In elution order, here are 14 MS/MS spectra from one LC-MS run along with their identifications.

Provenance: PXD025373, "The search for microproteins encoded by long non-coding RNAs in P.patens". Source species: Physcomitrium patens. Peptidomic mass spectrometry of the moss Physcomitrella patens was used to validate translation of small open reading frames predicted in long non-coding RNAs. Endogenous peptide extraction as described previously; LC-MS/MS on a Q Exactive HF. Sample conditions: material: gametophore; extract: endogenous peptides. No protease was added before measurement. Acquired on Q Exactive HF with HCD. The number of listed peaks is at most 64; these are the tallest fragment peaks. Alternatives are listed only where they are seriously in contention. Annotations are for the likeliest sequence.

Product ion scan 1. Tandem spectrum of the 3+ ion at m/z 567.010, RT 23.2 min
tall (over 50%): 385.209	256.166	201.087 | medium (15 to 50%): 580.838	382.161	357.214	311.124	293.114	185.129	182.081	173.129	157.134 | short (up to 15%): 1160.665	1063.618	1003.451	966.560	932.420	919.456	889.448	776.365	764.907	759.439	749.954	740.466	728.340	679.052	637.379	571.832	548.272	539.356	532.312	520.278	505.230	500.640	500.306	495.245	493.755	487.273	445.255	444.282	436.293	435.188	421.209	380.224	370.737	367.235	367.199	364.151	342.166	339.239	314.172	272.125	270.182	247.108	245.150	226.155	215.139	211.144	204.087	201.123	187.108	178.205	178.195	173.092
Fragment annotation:
444.28  y4
740.47  y7 +PAK
370.74  y7²⁺
966.56  y9 +PE
1063.62  y10 +P
532.31  y10²⁺
1160.67  y11 +P
580.84  y11²⁺
637.38  y12²⁺ +I
749.95  y14²⁺ +PK
500.31  y14³⁺
201.12  b2 +TV
539.36  b5 +PKI
270.18  b5²⁺
367.24  b7²⁺ +PP
571.83  y11-H2O²⁺
173.13  a2
500.64  y14³⁺ M+1
Putative peptide: TVPKIPPPEPAKPKTV
Match confidence: high
Alternatives: none
PTMs: none
Protein's organism: Physcomitrium patens
Observed mass: 1698.008 Da

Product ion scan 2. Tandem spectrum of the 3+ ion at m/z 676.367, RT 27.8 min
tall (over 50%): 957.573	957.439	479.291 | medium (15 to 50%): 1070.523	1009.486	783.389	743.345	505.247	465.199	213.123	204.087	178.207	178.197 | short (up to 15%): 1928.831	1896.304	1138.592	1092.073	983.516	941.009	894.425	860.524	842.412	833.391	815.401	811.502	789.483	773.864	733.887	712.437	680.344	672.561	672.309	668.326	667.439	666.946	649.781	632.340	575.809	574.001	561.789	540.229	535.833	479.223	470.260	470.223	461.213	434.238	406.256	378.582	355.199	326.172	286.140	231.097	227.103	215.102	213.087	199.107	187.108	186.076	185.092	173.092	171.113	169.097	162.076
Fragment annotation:
789.48  y7
860.52  y8 +A
957.57  y9 +P
479.29  y9²⁺
535.83  y10²⁺ +I
231.10  b2 +(ac)-ST
672.31  b8
743.35  b9 +A
842.41  b10 +V
957.44  b11 +D
479.22  b11²⁺
1070.52  b12 +I
941.01  b20²⁺
213.09  b2-H2O
169.10  PA internal
171.11  AV internal
187.11  VD-CO internal
215.10  VD internal
286.14  AVD internal
326.17  DIP internal
Putative peptide: (ac)-STGRGGGGAVDIPASTKKVVQ
Match confidence: high
Alternatives: none
PTMs: acetylation on the N-terminus
Protein's organism: Physcomitrium patens
Observed mass: 2026.079 Da

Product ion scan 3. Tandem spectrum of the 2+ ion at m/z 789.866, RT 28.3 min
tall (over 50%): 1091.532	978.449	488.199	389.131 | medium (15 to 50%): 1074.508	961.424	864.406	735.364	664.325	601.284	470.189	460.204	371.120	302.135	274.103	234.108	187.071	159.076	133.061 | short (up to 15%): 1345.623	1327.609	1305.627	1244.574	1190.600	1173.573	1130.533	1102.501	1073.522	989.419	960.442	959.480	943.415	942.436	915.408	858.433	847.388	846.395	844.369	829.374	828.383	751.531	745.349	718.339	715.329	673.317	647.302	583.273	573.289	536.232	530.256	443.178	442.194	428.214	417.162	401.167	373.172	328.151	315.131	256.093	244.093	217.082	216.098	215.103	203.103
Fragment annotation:
133.06  y1 +N
234.11  y2 +T
536.23  y5 +SNT
664.33  y6 +K
735.36  y7 +A
864.41  y8 +E
978.45  y9 +N
1091.53  y10 +I
1190.60  y11 +V
1305.63  y12 +D
187.07  b2 +DA
274.10  b3 +S
389.13  b4 +D
488.20  b5 +V
601.28  b6 +I
715.33  b7 +N
844.37  b8 +E
915.41  b9 +A
1130.53  b11 +KS
1244.57  b12 +N
1345.62  b13 +T
673.32  b13²⁺
216.10  y2-H2O
217.08  y2-NH3
647.30  y6-NH3
718.34  y7-NH3
846.40  y8-H2O
960.44  y9-H2O
961.42  y9-NH3
1073.52  y10-H2O
1074.51  y10-NH3
1173.57  y11-NH3
256.09  b3-H2O
371.12  b4-H2O
470.19  b5-H2O
583.27  b6-H2O
1327.61  b13-H2O
159.08  a2
460.20  a5
573.29  a6
203.10  TT internal
215.10  DV internal
244.09  NE internal
302.14  SDV internal
315.13  NEA internal
373.17  ASDV internal
428.21  INEA internal
Putative peptide: DASDVINEAKSNTTN
Match confidence: very high
Alternatives: none
PTMs: none
Protein's organism: Physcomitrium patens
Observed mass: 1577.717 Da

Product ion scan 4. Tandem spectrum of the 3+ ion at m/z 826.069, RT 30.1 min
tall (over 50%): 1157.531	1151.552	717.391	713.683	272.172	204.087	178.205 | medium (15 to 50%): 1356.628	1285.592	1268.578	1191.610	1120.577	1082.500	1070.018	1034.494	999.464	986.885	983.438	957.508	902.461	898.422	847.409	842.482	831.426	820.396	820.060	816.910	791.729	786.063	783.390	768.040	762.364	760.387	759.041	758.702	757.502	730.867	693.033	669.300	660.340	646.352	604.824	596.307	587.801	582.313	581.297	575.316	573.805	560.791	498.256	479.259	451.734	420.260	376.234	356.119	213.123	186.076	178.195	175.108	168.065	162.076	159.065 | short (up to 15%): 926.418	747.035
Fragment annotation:
175.11  y2 +VG
581.30  y5 +KDY
783.39  y7 +TT
898.42  y8 +D
999.46  y9 +T
1157.53  y11 +GT
1285.59  y12 +Q
1356.63  y13 +A
842.48  b8
957.51  b9 +D
479.26  b9²⁺
1120.58  b10 +Y
560.79  b10²⁺
1191.61  b11 +A
596.31  b11²⁺
660.34  b12²⁺ +Q
847.41  b16²⁺
1070.02  b20²⁺
1151.55  b21²⁺ +Y
1082.50  y10-H2O
587.80  b11-NH3²⁺
820.06  precursor-H2O³⁺
820.40  precursor-NH3³⁺
Putative peptide: TRAKNTVADYAQGTTDTTKDYVG
Match confidence: very high
Alternatives: none
PTMs: none
Protein's organism: Physcomitrium patens
Observed mass: 2475.185 Da

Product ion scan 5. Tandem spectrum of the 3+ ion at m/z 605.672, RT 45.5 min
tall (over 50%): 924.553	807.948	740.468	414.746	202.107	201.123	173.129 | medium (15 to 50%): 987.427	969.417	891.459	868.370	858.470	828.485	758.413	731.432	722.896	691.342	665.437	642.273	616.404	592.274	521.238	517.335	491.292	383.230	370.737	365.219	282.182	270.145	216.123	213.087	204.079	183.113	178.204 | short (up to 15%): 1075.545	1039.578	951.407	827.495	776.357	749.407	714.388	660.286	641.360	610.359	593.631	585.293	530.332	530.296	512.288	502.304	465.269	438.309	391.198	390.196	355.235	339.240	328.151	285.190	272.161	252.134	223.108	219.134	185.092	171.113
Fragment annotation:
530.33  y5
740.47  y7 +PL
370.74  y7²⁺
827.50  y8 +S
924.55  y9 +P
1039.58  y10 +D
641.36  y12²⁺ +NK
722.90  y13²⁺ +Y
758.41  y14²⁺ +A
807.95  y15²⁺ +V
858.47  y16²⁺ +T
201.12  b2 +VT
891.46  b8
1075.55  b10 +PS
171.11  y2-H2O
714.39  y13-NH3²⁺
749.41  y14-H2O²⁺
183.11  b2-H2O
282.18  b3-H2O
173.13  a2
272.16  TVA internal
339.24  PLK internal
438.31  PLKV internal
521.24  YNKD internal
665.44  PLKVNL internal
Putative peptide: VTVAYNKDPSPLKVNLG
Match confidence: very high
Alternatives: none
PTMs: none
Protein's organism: Physcomitrium patens
Observed mass: 1813.994 Da

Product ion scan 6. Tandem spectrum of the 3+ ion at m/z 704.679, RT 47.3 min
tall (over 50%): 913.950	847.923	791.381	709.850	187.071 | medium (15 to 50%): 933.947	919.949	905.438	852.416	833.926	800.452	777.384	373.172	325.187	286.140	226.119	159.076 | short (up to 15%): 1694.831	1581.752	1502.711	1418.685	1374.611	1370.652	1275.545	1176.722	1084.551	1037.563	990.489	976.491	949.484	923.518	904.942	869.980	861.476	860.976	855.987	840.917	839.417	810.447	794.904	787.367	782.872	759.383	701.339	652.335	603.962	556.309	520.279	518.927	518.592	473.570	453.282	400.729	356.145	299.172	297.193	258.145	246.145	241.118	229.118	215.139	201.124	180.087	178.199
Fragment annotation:
246.15  y2 +LN
1275.55  y10
1374.61  y11 +V
1502.71  y12 +K
913.95  y16²⁺
187.07  b2 +DA
286.14  b3 +V
794.90  b15²⁺
852.42  b16²⁺ +D
933.95  b17²⁺ +Y
990.49  b18²⁺ +L
229.12  y2-NH3
904.94  y16-H2O²⁺
905.44  y16-NH3²⁺
159.08  a2
258.15  a3
226.12  PAG internal
325.19  VPAG internal
453.28  PAGVK internal
Putative peptide: DAVPAGVKVEELNHEDYLN
Match confidence: very high
Alternatives: none
PTMs: none
Protein's organism: Physcomitrium patens
Observed mass: 2111.015 Da

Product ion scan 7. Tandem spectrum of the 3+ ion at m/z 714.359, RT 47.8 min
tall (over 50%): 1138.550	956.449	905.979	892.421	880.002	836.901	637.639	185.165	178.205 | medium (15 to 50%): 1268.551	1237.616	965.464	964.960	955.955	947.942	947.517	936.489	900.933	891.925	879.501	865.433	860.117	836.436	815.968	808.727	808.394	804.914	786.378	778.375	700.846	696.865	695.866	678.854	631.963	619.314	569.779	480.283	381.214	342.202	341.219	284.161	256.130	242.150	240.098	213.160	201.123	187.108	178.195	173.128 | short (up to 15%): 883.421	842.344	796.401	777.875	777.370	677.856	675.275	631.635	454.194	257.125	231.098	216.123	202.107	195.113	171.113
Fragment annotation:
936.49  y8
1138.55  y10 +SD
569.78  y10²⁺
1237.62  y11 +V
619.31  y11²⁺
700.85  y12²⁺ +Y
786.38  y14²⁺ +GN
836.90  y15²⁺ +T
900.93  y16²⁺ +Q
964.96  y17²⁺ +Q
213.16  b2 +VL
341.22  b3 +Q
231.10  y2-H2O
777.37  y14-H2O²⁺
891.93  y16-H2O²⁺
892.42  y16-NH3²⁺
955.96  y17-H2O²⁺
956.45  y17-NH3²⁺
185.17  a2
777.88  y14-H2O²⁺ M+1
778.38  y14-H2O²⁺ M+2
965.46  y17²⁺ M+1
Putative peptide: VLQQTGNYVSDAFNRAKET
Match confidence: high
Alternatives: none
PTMs: none
Protein's organism: Physcomitrium patens
Observed mass: 2140.055 Da

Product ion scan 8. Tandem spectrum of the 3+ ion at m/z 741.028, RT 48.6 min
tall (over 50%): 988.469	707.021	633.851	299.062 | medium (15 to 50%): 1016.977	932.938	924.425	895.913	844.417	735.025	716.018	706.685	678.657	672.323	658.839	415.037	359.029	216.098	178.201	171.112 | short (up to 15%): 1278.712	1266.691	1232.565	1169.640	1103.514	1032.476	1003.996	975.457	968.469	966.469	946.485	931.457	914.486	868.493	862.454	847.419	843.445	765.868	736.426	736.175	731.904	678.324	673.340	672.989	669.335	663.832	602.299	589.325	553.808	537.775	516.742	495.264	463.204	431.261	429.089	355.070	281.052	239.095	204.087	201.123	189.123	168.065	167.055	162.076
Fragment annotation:
189.12  y2 +LG
431.26  y5 +GKG
495.26  y10²⁺
968.47  y19²⁺
1004.00  y20²⁺ +A
672.32  b6
844.42  b8 +AT
975.46  b9 +M
1032.48  b10 +G
516.74  b10²⁺
1103.51  b11 +A
1232.57  b12 +E
765.87  b15²⁺ +AAR
895.91  b17²⁺ +ME
924.43  b18²⁺ +G
988.47  b19²⁺ +K
1016.98  b20²⁺ +G
171.11  y2-H2O
673.34  y7-H2O
735.03  precursor-H2O³⁺
Putative peptide: (ac)-ATATERATMGAEAARMEGKGLG
Match confidence: very high
Alternatives: none
PTMs: acetylation on the N-terminus
Protein's organism: Physcomitrium patens
Observed mass: 2220.062 Da

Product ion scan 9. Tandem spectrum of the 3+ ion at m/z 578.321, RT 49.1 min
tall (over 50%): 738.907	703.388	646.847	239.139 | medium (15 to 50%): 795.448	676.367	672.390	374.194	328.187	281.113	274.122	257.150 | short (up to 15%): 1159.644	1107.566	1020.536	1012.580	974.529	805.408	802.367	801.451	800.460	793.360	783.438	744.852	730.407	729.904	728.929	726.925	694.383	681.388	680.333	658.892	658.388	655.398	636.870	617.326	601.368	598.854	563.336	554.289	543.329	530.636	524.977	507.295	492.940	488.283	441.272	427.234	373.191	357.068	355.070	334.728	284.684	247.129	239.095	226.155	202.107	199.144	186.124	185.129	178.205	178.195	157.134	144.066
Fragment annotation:
281.11  y2 +FD
676.37  y6
805.41  y7 +E
1020.54  y9 +SK
1107.57  y10 +S
554.29  y10²⁺
646.85  y12²⁺ +GK
703.39  y13²⁺ +I
738.91  y14²⁺ +A
492.94  y14³⁺
795.45  y15²⁺ +I
530.64  y15³⁺
144.07  b1 +(ac)-T
257.15  b2 +I
328.19  b3 +A
441.27  b4 +I
726.93  b14²⁺
694.38  y13-H2O²⁺
729.90  y14-H2O²⁺
239.14  b2-H2O
157.13  IA-CO internal
185.13  IA internal
186.12  GK internal
226.16  PK internal
543.33  PKGLF internal
Putative peptide: (ac)-TIAIGKSSKEPKGLFD
Match confidence: very high
Alternatives: none
PTMs: acetylation on the N-terminus
Protein's organism: Physcomitrium patens
Observed mass: 1731.941 Da

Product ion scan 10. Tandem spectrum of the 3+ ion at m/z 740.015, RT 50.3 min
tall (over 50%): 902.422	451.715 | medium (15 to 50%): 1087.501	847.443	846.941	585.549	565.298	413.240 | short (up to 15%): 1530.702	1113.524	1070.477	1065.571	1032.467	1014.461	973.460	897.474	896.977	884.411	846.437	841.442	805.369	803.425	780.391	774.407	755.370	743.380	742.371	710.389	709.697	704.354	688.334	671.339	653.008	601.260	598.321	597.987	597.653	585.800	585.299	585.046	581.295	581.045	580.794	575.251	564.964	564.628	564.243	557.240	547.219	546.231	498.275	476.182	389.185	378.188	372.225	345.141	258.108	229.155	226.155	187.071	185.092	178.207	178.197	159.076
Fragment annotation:
805.37  y7
902.42  y8 +P
451.72  y8²⁺
973.46  y9 +A
1087.50  y10 +N
1530.70  y14
187.07  b2 +GE
258.11  b3 +A
345.14  b4 +S
476.18  b5 +M
575.25  b6 +V
688.33  b7 +I
1032.47  b10 +QDT
884.41  y8-H2O
1070.48  y10-NH3
557.24  b6-H2O
1014.46  b10-H2O
1113.52  b11-H2O
159.08  a2
389.19  ASMV internal
Putative peptide: GEASMVIQDTVNAPGERISDE
Match confidence: very high
Alternatives: none
PTMs: none
Protein's organism: Physcomitrium patens
Observed mass: 2217.023 Da

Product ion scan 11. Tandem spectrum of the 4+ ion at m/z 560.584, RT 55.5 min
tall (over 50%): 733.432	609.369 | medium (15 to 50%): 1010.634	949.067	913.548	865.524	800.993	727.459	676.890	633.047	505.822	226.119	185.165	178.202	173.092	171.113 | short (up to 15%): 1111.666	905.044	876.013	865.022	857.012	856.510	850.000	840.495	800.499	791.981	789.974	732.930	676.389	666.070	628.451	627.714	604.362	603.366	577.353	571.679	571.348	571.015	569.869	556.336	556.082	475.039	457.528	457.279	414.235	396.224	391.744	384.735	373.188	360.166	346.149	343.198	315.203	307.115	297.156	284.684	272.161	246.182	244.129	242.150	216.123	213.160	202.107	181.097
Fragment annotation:
246.18  y2 +VK
628.45  y5 +RIL
800.50  y7 +GD
1010.63  y9 +PL
505.82  y9²⁺
569.87  y10²⁺ +K
727.46  y13²⁺ +TTL
800.99  y14²⁺ +F
865.02  y15²⁺ +Q
913.55  y16²⁺ +P
609.37  y16³⁺
949.07  y17²⁺ +A
633.05  y17³⁺
666.07  y18³⁺ +V
173.09  b2 +AT
244.13  b3 +A
343.20  b4 +V
414.24  b5 +A
391.74  y7-H2O²⁺
791.98  y14-H2O²⁺
856.51  y15-NH3²⁺
226.12  b3-H2O
396.22  b5-H2O
315.20  a4
556.08  precursor-H2O⁴⁺
171.11  AV internal
185.17  LV-CO internal
213.16  LV internal
242.15  AVA internal
272.16  TAV internal
297.16  APQ internal
373.19  PQF internal
556.34  precursor-H2O⁴⁺ M+1
857.01  y15-NH3²⁺ M+1
865.52  y15²⁺ M+1
Putative peptide: ATAVAPQFTTLKPLGDRILVK
Match confidence: very high
Alternatives: none
PTMs: none
Protein's organism: Physcomitrium patens
Observed mass: 2238.307 Da

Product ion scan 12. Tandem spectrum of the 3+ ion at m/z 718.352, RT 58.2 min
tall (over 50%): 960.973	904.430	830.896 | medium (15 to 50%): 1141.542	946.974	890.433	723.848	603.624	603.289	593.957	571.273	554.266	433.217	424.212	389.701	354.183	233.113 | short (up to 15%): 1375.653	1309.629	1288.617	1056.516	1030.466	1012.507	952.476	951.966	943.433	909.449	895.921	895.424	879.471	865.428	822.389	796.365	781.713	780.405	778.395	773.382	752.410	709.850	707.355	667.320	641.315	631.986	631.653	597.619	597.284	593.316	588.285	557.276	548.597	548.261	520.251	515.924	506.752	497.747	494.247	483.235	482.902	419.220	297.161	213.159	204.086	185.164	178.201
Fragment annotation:
233.11  y2 +VD
1288.62  y11
1375.65  y12 +S
494.25  b4
593.32  b5 +V
297.16  b5²⁺
707.36  b6 +N
354.18  b6²⁺
778.40  b7 +A
389.70  b7²⁺
865.43  b8 +S
433.22  b8²⁺
506.75  b9²⁺ +F
1141.54  b10 +E
571.27  b10²⁺
1309.63  b12 +PA
723.85  b13²⁺ +H
773.38  b14²⁺ +V
830.90  b15²⁺ +D
904.43  b16²⁺ +F
960.97  b17²⁺ +L
424.21  b8-H2O²⁺
497.75  b9-H2O²⁺
822.39  b15-NH3²⁺
895.42  b16-H2O²⁺
895.92  b16-NH3²⁺
951.97  b17-H2O²⁺
185.16  LV-CO internal
213.16  LV internal
520.25  PAHVD internal
667.32  PAHVDF internal
952.48  b17-H2O²⁺ M+1
Putative peptide: (ac)-SRAHVNASFEPAHVDFLVD
Match confidence: very high
Alternatives: none
PTMs: acetylation on the N-terminus
Protein's organism: Physcomitrium patens
Observed mass: 2152.034 Da

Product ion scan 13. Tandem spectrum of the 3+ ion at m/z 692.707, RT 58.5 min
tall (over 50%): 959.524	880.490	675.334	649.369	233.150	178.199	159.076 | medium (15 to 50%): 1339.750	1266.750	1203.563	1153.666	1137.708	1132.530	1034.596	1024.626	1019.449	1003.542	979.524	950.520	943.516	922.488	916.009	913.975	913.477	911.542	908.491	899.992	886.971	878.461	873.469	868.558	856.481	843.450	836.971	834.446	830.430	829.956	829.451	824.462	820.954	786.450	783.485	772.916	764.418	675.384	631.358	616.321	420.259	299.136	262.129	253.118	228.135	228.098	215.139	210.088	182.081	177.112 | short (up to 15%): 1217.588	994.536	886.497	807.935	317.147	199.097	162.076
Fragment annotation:
233.15  y2 +LT
786.45  y13²⁺
836.97  y14²⁺ +T
880.49  y15²⁺ +S
916.01  y16²⁺ +A
959.52  y17²⁺ +S
159.08  b2 +AS
317.15  b4 +SA
1217.59  b11
830.43  b15²⁺
886.97  b16²⁺ +L
922.49  b17²⁺ +A
215.14  y2-H2O
950.52  y17-H2O²⁺
994.54  y18-NH3²⁺
228.10  b3-H2O
299.14  b4-H2O
878.46  b16-NH3²⁺
913.48  b17-H2O²⁺
913.98  b17-NH3²⁺
Putative peptide: ASSASTWELQRKLSNLALT
Match confidence: very high
Alternatives: none
PTMs: none
Protein's organism: Physcomitrium patens
Observed mass: 2075.099 Da

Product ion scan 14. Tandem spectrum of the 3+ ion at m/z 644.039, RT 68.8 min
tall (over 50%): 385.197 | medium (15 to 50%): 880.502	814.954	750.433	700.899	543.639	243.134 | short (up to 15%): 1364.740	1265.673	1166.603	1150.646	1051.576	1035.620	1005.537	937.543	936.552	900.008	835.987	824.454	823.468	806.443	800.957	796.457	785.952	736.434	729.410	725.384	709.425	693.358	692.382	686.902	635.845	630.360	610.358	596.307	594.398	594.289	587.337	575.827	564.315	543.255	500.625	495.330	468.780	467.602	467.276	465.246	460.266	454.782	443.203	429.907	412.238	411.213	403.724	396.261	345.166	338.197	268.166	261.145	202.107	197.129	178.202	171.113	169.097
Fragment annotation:
261.15  y2 +EL
610.36  y5 +HLV
725.38  y6 +D
824.45  y7 +V
937.54  y8 +L
1051.58  y9 +N
1166.60  y10 +D
1265.67  y11 +V
1364.74  y12 +V
796.46  y14²⁺ +VK
880.50  y16²⁺ +PA
587.34  y16³⁺
171.11  b2 +AV
268.17  b3 +P
729.41  b14²⁺
785.95  b15²⁺ +L
900.01  b17²⁺ +VE
243.13  y2-H2O
806.44  y7-H2O
403.72  y7-H2O²⁺
460.27  y8-H2O²⁺
823.47  y15-NH3²⁺
396.26  PAVK internal
465.25  LVDH internal
495.33  PAVKV internal
594.40  PAVKVV internal
Putative peptide: AVPAVKVVDNLVDHLVEL
Match confidence: very high
Alternatives: none
PTMs: none
Protein's organism: Physcomitrium patens
Observed mass: 1929.095 Da